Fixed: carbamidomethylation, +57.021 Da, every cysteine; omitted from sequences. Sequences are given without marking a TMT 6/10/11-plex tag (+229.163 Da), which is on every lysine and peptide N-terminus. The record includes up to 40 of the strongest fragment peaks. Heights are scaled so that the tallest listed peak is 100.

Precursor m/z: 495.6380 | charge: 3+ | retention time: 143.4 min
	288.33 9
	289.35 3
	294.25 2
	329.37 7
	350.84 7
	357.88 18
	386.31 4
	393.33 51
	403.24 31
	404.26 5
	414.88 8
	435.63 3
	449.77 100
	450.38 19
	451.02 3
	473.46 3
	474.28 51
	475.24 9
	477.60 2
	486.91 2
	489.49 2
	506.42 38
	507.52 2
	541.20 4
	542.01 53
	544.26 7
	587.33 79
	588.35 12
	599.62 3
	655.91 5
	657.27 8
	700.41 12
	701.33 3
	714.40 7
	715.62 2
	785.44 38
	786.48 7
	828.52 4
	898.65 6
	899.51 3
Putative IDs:
1. AATALGAIIADLR [almost certain, 99%]
Mods: only the fixed ones
Molecular formula: C63[13C]4H118N17[15N]O19
Calculated mass: 1483.8925 Da
Precursor error: -0.2 ppm
Cleavages seen: 9 of 12
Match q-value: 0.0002
Protein: Uncharacterized protein (PAPYR_5319, A0ABQ8UHT7)
Residues: 573-585
Neutral mass: 1483.892 Da
Order not shown by the fragments: A1-A4
Peak labels: 449.77 is b8++ | 587.33 is y5 | 542.01 is b10++ | 474.28 is y4 | 393.33 is b7++ | 506.42 is b9++ | 785.44 is b7 | 403.24 is y3 | 357.88 is b6++ | 588.35 is y5 M+1 | 700.41 is y6 | 475.24 is y4 M+1 | 288.33 is y2 | 414.88 is y8++ | 657.27 is b5 | 350.84 is y6++ | 714.40 is b6 | 786.48 is b7 M+1 | 544.26 is b4 | 898.65 is b8 | 404.26 is y3 M+1 | 655.91 is b12++ | 828.52 is y8 | 701.33 is y6 M+1 | 899.51 is b8 M+1 | 294.25 is y5++

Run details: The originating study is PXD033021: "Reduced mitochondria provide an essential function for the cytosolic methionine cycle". The sample was obtained from Paratrimastix pyriformis. The sample: material: cells; tmt channels: differential centrifugation subcellular fractions (LOPIT). Digest: trypsin. Instrument used: Orbitrap Fusion. Fragmentation used: CID. Fragments were measured at unit resolution, so match them within 0.5 m/z.